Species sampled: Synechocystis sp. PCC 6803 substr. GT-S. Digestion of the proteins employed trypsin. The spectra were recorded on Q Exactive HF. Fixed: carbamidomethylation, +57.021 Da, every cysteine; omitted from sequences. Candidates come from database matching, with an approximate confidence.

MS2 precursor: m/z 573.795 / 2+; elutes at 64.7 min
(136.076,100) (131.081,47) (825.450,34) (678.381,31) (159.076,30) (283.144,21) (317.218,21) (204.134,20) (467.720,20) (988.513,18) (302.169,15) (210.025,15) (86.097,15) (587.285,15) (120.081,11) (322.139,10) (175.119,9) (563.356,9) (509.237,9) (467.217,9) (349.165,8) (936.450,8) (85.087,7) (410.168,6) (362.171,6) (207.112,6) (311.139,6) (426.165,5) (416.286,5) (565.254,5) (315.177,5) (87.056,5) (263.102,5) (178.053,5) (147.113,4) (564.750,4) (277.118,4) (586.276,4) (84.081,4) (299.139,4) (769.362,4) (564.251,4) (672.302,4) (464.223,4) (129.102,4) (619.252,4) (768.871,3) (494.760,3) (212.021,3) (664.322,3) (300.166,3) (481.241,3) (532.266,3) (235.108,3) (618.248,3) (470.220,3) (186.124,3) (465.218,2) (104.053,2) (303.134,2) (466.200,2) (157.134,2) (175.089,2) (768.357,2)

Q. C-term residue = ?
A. It is lysine (K).

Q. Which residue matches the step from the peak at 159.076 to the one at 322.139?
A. A difference of 163.063 is observed; it matches tyrosine (Y), residue mass 163.063.

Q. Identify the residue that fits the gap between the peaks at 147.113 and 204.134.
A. The difference is 57.021, which corresponds to glycine (G), residue mass 57.021.

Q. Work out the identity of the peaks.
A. [(84.081, "imm K-NH3"), (86.097, "imm L/I"), (120.081, "imm F"), (129.102, "y_1-H2O"), (131.081, "a_2"), (136.076, "imm Y"), (147.113, "y_1"), (159.076, "b_2"), (186.124, "y_2-H2O"), (204.134, "y_2"), (207.112, "int(AY-CO)"), (235.108, "int(AY)"), (263.102, "int(FD)"), (283.144, "int(YF-CO)"), (311.139, "int(YF)"), (317.218, "y_3"), (322.139, "b_3"), (362.171, "int(DFV)"), (410.168, "int(FDF)"), (416.286, "y_4"), (426.165, "int(YFD)"), (494.760, "y_8++"), (509.237, "int(FDFV)"), (563.356, "y_5"), (678.381, "y_6"), (825.450, "y_7"), (988.513, "y_8")]

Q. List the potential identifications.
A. SAYFDFVIGK
Chance of being right: 99%

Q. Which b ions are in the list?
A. b2 and b3.

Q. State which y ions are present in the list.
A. y1, y2, y3, y4, y5, y6, y7 and y8.